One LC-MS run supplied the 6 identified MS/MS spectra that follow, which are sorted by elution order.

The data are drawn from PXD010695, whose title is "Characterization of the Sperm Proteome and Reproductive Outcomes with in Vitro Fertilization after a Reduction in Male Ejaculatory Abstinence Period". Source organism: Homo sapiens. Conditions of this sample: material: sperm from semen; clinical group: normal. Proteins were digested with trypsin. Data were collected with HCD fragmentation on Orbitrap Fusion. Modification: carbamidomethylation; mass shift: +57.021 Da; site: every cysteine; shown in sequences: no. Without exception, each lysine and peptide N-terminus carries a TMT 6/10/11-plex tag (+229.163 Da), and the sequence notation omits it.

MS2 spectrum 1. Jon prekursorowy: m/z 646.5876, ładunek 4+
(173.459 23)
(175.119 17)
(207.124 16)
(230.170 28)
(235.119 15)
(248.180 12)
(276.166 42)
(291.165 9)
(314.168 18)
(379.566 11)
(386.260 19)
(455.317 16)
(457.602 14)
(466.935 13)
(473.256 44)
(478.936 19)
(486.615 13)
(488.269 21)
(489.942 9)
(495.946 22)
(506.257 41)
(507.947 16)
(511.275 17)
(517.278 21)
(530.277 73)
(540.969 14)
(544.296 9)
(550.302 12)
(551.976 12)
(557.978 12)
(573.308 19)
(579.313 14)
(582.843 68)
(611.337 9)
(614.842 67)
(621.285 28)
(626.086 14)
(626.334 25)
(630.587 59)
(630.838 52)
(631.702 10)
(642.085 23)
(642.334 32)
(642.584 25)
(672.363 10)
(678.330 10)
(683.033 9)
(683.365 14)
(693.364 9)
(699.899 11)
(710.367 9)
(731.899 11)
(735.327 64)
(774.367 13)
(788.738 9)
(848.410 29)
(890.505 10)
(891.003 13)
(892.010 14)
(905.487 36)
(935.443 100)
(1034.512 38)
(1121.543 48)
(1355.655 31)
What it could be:
1. QDGPM(+15.99)PKPHSVSLNDTETR | high, 99%
Formula: C103[13C]8H181N29[15N]2O37S | Monoisotopic mass: 2582.3164 Da | Protein's organism: Homo sapiens
Marked peaks:
ion	m/z
y(8)	935.443
b(3)	530.277
b(7)(2+)	614.842
y(6)	735.327
precursor-CH4SO(4+)	630.587
precursor-CH4SO(4+) 13C	630.838
y(10)	1121.543
b(2)	473.256
y(2)	276.166
y(4)	506.257
y(9)	1034.512
y(14)(2+)	905.487
precursor-NH3(4+)	642.334
y(12)	1355.655
y(7)	848.410
cleaved tag	230.170
y(5)	621.285
precursor-NH3(4+) 13C	642.584
precursor-H2O(4+)	642.085
b(9)(3+)	488.269
b(10)(3+)	517.278
y(1)	175.119
int. PK	455.317
int. PH-CO	207.124
int. PH	235.119
b(12)(3+)	579.313
b(5)	774.367
b(11)(3+)	550.302
b(9)(2+)	731.899
y(12)(2+)	678.330
b(15)(3+)	693.364
b(5)-CH4SO	710.367

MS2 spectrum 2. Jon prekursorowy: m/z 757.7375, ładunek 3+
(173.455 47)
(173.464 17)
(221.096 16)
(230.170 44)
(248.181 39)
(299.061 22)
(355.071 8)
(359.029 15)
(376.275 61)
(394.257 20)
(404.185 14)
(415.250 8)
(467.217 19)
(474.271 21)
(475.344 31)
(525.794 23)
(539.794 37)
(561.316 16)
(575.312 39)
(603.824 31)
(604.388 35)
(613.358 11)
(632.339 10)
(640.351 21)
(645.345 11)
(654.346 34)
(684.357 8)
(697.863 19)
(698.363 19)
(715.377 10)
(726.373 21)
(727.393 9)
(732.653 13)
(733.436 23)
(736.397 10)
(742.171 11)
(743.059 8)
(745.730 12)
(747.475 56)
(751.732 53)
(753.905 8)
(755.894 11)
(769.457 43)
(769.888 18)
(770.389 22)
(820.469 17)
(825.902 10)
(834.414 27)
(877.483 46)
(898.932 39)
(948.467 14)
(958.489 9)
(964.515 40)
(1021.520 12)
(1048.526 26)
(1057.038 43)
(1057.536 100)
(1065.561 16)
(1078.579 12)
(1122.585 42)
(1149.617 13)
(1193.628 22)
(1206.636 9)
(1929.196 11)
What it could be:
1. AKECMAGTSGSEEVK | high, 99%
Formula: C86[13C]12H166N21[15N]3O32S2 | Monoisotopic mass: 2270.1855 Da | Protein's organism: Homo sapiens
Marked peaks:
ion	m/z
y(1)	376.275
precursor-H2O(3+)	751.732
y(6)	877.483
cleaved tag	230.170
y(9)	1122.585
y(7)	964.515
b(6)(2+)	575.312
b(13)(2+)	898.932
b(5)(2+)	539.794
y(3)	604.388
b(8)(2+)	654.346
y(2)	475.344
b(7)(2+)	603.824
b(12)(2+)	834.414
y(4)	733.436
y(10)	1193.628
b(11)(2+) 13C	770.389
b(10)(2+)	726.373
b(4)(2+)	474.271
b(3)(2+)	394.257
b(9)(2+) 13C	698.363
b(9)(2+)	697.863
b(11)(2+)	769.888
y(5)	820.469
y(8)	1065.561
b(14)(2+)	948.467
b(6)	1149.617
b(5)	1078.579
b(8)-H2O(2+)	645.345
b(12)-NH3(2+)	825.902
b(7)	1206.636

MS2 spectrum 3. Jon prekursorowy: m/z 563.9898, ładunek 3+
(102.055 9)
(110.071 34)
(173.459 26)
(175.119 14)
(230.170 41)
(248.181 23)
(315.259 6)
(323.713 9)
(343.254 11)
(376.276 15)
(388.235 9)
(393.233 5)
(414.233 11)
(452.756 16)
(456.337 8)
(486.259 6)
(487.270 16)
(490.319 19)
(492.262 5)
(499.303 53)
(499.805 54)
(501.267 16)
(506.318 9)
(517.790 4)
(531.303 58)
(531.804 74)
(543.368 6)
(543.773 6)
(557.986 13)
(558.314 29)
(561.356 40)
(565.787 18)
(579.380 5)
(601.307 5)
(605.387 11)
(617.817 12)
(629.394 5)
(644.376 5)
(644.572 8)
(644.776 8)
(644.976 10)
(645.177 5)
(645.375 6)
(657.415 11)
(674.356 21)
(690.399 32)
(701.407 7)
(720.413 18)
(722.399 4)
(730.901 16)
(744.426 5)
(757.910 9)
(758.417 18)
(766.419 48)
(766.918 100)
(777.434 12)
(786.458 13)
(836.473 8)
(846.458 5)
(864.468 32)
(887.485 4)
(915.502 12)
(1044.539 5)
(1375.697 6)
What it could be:
1. LLSNEEEKNR | high, 99%
Formula: C66[13C]8H126N18[15N]2O24 | Monoisotopic mass: 1688.9463 Da | Protein's organism: Homo sapiens
Marked peaks:
ion	m/z
cleaved tag	230.170
precursor-NH3(3+)	558.314
y(9)(2+)	674.356
b(9)(2+)	758.417
y(7)-NH3(2+)	565.787
y(5)(2+)	452.756
y(1)	175.119
precursor-H2O(3+)	557.986
b(5)	786.458
y(8)(2+)	617.817
b(6)	915.502
b(4)	657.415
b(1)	343.254
y(3)(2+)	323.713
y(4)(2+)	388.235
imm(E)	102.055
b(2)	456.337
b(8)(2+)	701.407
a(1)	315.259
b(3)	543.368
b(7)	1044.539
y(3)-NH3	629.394
y(5)-NH3	887.485

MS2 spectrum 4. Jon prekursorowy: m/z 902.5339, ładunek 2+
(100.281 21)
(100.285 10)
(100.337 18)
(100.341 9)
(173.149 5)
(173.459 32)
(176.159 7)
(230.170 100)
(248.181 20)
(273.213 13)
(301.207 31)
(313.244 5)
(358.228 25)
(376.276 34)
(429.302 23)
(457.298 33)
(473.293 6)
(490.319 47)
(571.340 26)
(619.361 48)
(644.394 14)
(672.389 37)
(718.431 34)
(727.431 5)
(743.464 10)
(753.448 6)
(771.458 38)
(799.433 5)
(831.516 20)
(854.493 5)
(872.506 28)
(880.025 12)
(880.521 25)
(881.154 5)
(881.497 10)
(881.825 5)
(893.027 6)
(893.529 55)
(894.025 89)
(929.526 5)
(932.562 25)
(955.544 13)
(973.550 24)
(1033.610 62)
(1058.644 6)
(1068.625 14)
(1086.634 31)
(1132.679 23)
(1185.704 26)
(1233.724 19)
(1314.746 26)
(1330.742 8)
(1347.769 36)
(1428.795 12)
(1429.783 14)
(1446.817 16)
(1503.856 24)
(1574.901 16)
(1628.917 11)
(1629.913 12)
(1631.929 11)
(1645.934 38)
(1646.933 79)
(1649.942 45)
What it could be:
1. AGVNTVTTLVENK | high, 99%
Formula: C73[13C]8H140N18[15N]2O25 | Monoisotopic mass: 1803.0508 Da | Protein's organism: Homo sapiens
Marked peaks:
ion	m/z
cleaved tag	230.170
precursor-NH3(2+)	894.025
y(7)	1033.610
precursor-H2O(2+)	893.529
y(3)	619.361
y(2)	490.319
b(6)	771.458
b(5)	672.389
y(10)	1347.769
y(4)	718.431
y(1)	376.276
b(3)	457.298
b(1)	301.207
b(9)	1086.634
b(7)	872.506
b(4)	571.340
b(10)	1185.704
b(11)	1314.746
y(6)	932.562
b(2)	358.228
y(12)	1503.856
b(8)	973.550
y(8)	1132.679
a(3)	429.302
y(5)	831.516
y(9)	1233.724
b(9)-H2O	1068.625
a(5)	644.394
a(1)	273.213
b(8)-H2O	955.544
b(12)	1428.795
a(6)	743.464
y(10)-NH3	1330.742
y(2)-NH3	473.293
a(9)	1058.644
b(6)-H2O	753.448
b(7)-H2O	854.493

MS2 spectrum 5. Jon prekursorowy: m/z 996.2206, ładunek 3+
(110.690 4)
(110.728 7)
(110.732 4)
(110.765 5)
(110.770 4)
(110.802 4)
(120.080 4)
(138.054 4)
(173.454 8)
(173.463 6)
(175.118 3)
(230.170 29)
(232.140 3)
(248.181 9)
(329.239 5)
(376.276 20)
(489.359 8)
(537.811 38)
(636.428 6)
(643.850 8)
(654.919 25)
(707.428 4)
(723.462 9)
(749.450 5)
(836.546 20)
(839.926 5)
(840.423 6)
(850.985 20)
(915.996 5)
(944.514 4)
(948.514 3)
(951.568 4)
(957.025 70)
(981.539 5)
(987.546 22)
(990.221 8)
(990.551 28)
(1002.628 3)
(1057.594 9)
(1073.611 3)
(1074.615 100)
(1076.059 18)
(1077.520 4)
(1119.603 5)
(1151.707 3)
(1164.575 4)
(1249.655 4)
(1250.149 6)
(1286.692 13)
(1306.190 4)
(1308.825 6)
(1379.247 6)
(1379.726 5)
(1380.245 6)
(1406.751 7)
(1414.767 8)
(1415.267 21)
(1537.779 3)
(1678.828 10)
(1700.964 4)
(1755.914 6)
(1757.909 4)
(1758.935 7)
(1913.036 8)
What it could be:
1. VTYRPLDPDNYDKDLSFIK | high, 99%
Formula: C129[13C]12H219N28[15N]3O39 | Monoisotopic mass: 2985.6420 Da | Protein's organism: Homo sapiens
Marked peaks:
ion	m/z
b(7)	1074.615
y(12)(2+)	957.025
b(7)(2+)	537.811
cleaved tag	230.170
precursor-NH3(3+)	990.551
y(7)(2+)	654.919
y(5)	836.546
y(1)	376.276
y(10)(2+)	850.985
b(14)(2+)	1076.059
b(9)	1286.692
b(12)	1678.828
b(7)-NH3	1057.594
y(4)	723.462
y(2)	489.359
y(12)	1913.036
b(9)(2+)	643.850
precursor-H2O(3+)	990.221
b(17)(2+) 13C	1250.149
y(3)	636.428
y(7)	1308.825
b(4)	749.450
b(1)	329.239
y(15)(2+)	1119.603
y(6)	951.568
imm(F)	120.080
b(17)(2+)	1249.655
y(10)	1700.964
b(18)(2+)	1306.190
y(12)-NH3(2+)	948.514

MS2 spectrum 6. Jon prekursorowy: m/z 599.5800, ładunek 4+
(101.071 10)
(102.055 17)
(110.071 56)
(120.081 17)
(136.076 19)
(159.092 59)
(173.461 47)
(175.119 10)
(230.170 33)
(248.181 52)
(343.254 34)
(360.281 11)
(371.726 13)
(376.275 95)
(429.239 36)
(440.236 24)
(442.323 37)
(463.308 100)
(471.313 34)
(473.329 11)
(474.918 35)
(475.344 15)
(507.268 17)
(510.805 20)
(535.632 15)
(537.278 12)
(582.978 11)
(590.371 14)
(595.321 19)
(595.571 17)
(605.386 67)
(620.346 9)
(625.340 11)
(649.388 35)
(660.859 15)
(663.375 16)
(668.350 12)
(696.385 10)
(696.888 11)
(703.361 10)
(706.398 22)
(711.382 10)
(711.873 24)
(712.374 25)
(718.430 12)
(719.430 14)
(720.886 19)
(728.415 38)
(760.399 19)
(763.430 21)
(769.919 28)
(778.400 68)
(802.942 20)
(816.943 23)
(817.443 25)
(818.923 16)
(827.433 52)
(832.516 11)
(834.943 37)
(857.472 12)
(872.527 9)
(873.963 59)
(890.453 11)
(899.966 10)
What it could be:
1. LVYHDFFRDPLNWSK | high, 99%
Formula: C109[13C]8H169N25[15N]2O27 | Monoisotopic mass: 2394.2890 Da | Protein's organism: Homo sapiens
Marked peaks:
ion	m/z
y(2)	463.308
y(1)	376.275
b(3)	605.386
b(12)(2+)	873.963
imm(W)	159.092
imm(H)	110.071
y(11)(2+)	827.433
b(2)	442.323
b(5)(2+)	429.239
y(3)	649.388
b(9)(3+)	474.918
b(1)	343.254
cleaved tag	230.170
y(10)(2+)	769.919
b(9)(2+) 13C	712.374
b(11)(2+) 13C	817.443
b(9)(2+)	711.873
b(11)(2+)	816.943
y(4)	763.430
b(10)(2+)	760.399
precursor-NH3(4+)	595.321
imm(Y)	136.076
imm(F)	120.081
b(10)(3+)	507.268
precursor-NH3(4+) 13C	595.571
y(11)-NH3(2+)	818.923
b(4)(2+)	371.726
b(5)	857.472
y(9)(2+) 13C	696.888
b(12)(3+)	582.978
y(9)(2+)	696.385
b(9)-NH3(2+)	703.361